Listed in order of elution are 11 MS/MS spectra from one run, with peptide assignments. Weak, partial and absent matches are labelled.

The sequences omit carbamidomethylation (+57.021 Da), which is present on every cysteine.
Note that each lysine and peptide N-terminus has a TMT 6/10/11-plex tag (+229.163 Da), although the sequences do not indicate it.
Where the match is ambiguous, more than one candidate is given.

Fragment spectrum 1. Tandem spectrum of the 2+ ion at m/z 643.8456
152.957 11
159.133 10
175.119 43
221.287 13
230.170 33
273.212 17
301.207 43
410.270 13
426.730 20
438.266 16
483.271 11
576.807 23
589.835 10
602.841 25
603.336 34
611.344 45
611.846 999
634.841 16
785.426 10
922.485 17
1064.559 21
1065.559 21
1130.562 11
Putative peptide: AHTQQGLM(ox)R
Reliability: highly likely
Annotation:
| m/z | ion |
|---|---|
| 611.846 | p-CH4SO++ |
| 175.119 | y1 |
| 301.207 | b1 |
| 230.170 | cleaved tag |
| 426.730 | b6++ |
| 922.485 | y8-CH4SO |
| 273.212 | a1 |
| 634.841 | p-H2O++ |
| 438.266 | b2 |
| 410.270 | a2 |
| 483.271 | b7++ |
| 785.426 | y7-CH4SO |

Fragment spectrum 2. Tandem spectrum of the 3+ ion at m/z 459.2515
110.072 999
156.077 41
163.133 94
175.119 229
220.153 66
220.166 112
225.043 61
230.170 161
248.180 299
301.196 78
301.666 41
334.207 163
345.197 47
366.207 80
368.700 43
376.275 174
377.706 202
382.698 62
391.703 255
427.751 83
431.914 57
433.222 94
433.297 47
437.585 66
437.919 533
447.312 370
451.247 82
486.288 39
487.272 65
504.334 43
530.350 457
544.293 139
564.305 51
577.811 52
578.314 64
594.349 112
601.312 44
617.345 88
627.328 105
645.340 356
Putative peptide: DAAGTHM(ox)AK
Reliability: almost certain
Annotation:
| m/z | ion |
|---|---|
| 110.072 | imm. H |
| 437.919 | p-CH4SO+++ |
| 530.350 | y3-CH4SO |
| 447.312 | y2 |
| 645.340 | b5 |
| 391.703 | b6++ |
| 376.275 | y1 |
| 334.207 | y4-CH4SO++ |
| 230.170 | cleaved tag |
| 544.293 | b4 |
| 594.349 | y3 |
| 627.328 | b5-H2O |
| 617.345 | a5 |
| 366.207 | y4++ |
| 487.272 | b3 |
| 382.698 | b6-H2O++ |
| 345.197 | b1 |

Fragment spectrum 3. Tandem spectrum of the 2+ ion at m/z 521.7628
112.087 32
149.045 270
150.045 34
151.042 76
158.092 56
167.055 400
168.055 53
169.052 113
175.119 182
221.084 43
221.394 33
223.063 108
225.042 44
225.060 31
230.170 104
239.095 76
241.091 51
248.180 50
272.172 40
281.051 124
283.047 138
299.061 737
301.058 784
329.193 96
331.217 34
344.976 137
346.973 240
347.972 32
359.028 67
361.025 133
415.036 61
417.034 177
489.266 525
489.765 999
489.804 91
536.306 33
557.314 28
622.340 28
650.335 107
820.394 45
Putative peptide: ASFDM(ox)AR
Reliability: highly likely
Annotation:
| m/z | ion |
|---|---|
| 489.765 | p-CH4SO++ |
| 175.119 | y1 |
| 650.335 | b4 |
| 230.170 | cleaved tag |
| 329.193 | y3-CH4SO |
| 158.092 | y1-NH3 |
| 112.087 | imm. R-NH3 |
| 622.340 | a4 |

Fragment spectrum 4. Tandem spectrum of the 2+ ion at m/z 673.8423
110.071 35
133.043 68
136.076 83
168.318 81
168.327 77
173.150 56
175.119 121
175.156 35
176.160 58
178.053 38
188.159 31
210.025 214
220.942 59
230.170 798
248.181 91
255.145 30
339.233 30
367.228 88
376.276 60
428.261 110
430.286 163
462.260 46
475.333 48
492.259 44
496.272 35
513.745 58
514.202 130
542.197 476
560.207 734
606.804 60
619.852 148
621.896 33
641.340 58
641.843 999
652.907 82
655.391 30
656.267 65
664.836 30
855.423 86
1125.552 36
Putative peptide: HELMDM(ox)LGR
Reliability: highly likely
Annotation:
| m/z | ion |
|---|---|
| 641.843 | p-CH4SO++ |
| 230.170 | cleaved tag |
| 175.119 | y1 |
| 428.261 | y4-CH4SO |
| 367.228 | b1 |
| 855.423 | b5 |
| 492.259 | y4 |
| 110.071 | imm. H |
| 496.272 | b2 |
| 339.233 | a1 |
| 664.836 | p-H2O++ |

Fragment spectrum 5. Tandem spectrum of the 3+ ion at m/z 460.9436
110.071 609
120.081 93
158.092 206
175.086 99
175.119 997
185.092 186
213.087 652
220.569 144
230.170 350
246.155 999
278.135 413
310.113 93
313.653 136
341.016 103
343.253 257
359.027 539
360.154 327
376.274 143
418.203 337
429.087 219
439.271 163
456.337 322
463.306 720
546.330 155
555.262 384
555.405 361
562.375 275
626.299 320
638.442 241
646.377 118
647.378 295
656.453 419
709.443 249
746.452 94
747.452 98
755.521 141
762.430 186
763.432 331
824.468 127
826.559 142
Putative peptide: LLVTVAHGDAR
Reliability: almost certain
Annotation:
| m/z | ion |
|---|---|
| 246.155 | y2 |
| 175.119 | y1 |
| 110.071 | imm. H |
| 656.453 | b4 |
| 278.135 | y5++ |
| 555.262 | y5 |
| 555.405 | b3 |
| 230.170 | cleaved tag |
| 418.203 | y4 |
| 456.337 | b2 |
| 626.299 | y6 |
| 343.253 | b1 |
| 638.442 | b4-H2O |
| 158.092 | y1-NH3 |
| 826.559 | b6 |
| 755.521 | b5 |
| 313.653 | y6++ |
| 310.113 | int HGD |

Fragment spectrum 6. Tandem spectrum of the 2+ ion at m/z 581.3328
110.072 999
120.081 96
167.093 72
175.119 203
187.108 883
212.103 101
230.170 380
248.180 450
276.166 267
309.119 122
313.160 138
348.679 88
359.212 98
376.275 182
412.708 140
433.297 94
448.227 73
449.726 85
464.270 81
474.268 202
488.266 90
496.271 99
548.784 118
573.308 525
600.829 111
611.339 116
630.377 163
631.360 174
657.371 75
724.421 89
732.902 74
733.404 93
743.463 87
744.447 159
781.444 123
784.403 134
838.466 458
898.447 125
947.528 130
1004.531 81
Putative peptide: VSSWLANR
Reliability: about even
Annotation:
| m/z | ion |
|---|---|
| 230.170 | cleaved tag |
| 175.119 | y1 |

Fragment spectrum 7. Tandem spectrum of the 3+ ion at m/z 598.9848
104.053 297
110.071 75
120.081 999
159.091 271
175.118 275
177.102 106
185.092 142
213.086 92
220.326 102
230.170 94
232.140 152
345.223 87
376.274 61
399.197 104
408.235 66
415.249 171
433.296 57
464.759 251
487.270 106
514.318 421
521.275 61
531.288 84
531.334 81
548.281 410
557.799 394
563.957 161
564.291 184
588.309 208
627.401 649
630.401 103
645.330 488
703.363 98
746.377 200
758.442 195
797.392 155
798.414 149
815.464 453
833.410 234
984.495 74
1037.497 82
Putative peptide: NAVLMGFSTGGGEVAR
Reliability: almost certain
Annotation:
| m/z | ion |
|---|---|
| 120.081 | imm. F |
| 627.401 | b4 |
| 645.330 | y7 |
| 815.464 | b6 |
| 514.318 | b3 |
| 104.053 | imm. M |
| 175.118 | y1 |
| 833.410 | y9 |
| 588.309 | y6 |
| 746.377 | y8 |
| 758.442 | b5 |
| 415.249 | b2 |
| 230.170 | cleaved tag |
| 345.223 | y3 |
| 531.288 | y5 |
| 1037.497 | y11 |

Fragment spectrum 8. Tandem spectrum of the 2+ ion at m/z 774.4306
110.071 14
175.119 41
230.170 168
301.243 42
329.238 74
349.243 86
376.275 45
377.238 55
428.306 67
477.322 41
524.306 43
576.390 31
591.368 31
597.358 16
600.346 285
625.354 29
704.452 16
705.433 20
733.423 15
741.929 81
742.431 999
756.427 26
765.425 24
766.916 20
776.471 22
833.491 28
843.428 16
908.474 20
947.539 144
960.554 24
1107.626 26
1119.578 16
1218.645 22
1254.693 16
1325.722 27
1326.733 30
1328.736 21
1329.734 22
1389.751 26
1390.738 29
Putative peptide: FFTM(ox)AEVTK
Reliability: almost certain
Annotation:
| m/z | ion |
|---|---|
| 742.431 | p-CH4SO++ |
| 230.170 | cleaved tag |
| 349.243 | a1 |
| 377.238 | b1 |
| 376.275 | y1 |
| 524.306 | b2 |
| 477.322 | y2 |
| 576.390 | y3 |
| 625.354 | b3 |
| 1107.626 | y8-CH4SO |
| 960.554 | y7-CH4SO |
| 765.425 | p-H2O++ |
| 776.471 | y5 |
| 705.433 | y4 |
| 908.474 | b6-CH4SO |
| 843.428 | b5 |
| 597.358 | a3 |

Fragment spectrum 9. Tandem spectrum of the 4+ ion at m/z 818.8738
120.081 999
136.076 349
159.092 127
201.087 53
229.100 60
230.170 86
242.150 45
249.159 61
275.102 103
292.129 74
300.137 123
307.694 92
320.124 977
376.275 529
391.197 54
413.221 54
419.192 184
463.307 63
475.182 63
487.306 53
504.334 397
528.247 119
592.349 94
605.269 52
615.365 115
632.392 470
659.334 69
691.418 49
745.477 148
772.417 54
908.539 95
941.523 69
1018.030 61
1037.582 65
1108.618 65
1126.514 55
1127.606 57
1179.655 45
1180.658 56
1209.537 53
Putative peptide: DWAGIGGTTNFM(ox)SFGEFPTDEYDLNSR
Reliability: about even
Annotation:
| m/z | ion |
|---|---|
| 120.081 | imm. F |
| 136.076 | imm. Y |
| 159.092 | imm. W |
| 230.170 | cleaved tag |
| 292.129 | int SFG |
| 659.334 | b4 |
| 772.417 | b5 |
| 1209.537 | y10 |
| 605.269 | y10++ |
| 242.150 | int AGI |

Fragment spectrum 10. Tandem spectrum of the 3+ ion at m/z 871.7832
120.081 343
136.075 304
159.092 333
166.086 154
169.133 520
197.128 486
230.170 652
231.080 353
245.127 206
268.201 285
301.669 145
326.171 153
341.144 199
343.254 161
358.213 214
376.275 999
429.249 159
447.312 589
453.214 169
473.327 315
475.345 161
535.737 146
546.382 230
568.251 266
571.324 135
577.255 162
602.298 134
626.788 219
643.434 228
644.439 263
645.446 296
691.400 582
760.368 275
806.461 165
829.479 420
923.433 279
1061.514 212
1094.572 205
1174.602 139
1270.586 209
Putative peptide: AMALNESDIFLGNWMPSMK
Reliability: about even
Annotation:
| m/z | ion |
|---|---|
| 376.275 | y1 |
| 230.170 | cleaved tag |
| 691.400 | y4 |
| 120.081 | imm. F |
| 159.092 | imm. W |
| 1061.514 | b8 |
| 1174.602 | b9 |

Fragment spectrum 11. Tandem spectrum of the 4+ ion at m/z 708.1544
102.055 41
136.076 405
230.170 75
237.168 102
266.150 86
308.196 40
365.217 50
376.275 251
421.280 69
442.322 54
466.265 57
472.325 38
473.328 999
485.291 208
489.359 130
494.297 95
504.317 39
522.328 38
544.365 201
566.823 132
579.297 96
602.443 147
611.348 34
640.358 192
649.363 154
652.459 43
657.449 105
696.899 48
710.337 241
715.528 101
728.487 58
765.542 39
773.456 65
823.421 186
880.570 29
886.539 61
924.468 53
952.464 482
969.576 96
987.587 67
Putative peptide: DSFMLEPPAVTPPLITYALAPK
Reliability: highly likely
Annotation:
| m/z | ion |
|---|---|
| 473.328 | y2 |
| 952.464 | b6 |
| 136.076 | imm. Y |
| 376.275 | y1 |
| 710.337 | b4 |
| 544.365 | y3 |
| 823.421 | b5 |
| 657.449 | y4 |
| 237.168 | y2++ |
| 579.297 | b3 |
| 266.150 | int PPA |
| 230.170 | cleaved tag |
| 421.280 | int PPLI |
| 728.487 | y5 |
| 466.265 | int PPAVT |
| 924.468 | a6 |
| 365.217 | int PPAV |
| 102.055 | imm. E |
| 308.196 | int PPL |
| 522.328 | int PPLIT |
Probably co-isolated: IVPLLDSDNTLILLK [z=3] - b2 442.322, y2 489.359, y3 602.443, b4 652.459, y4 715.528, b5 765.542, b6 880.570

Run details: The sample under study is from Oceanidesulfovibrio marinus. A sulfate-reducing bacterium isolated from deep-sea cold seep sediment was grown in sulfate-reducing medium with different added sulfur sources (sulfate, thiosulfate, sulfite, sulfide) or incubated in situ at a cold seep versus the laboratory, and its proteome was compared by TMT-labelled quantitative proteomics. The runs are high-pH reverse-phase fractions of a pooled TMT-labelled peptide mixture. Conditions of this sample: run type: fraction series; strain: CS1; material: cells. Proteins were subjected to digestion with trypsin. The instrument was Q Exactive Plus, and the fragmentation method was HCD.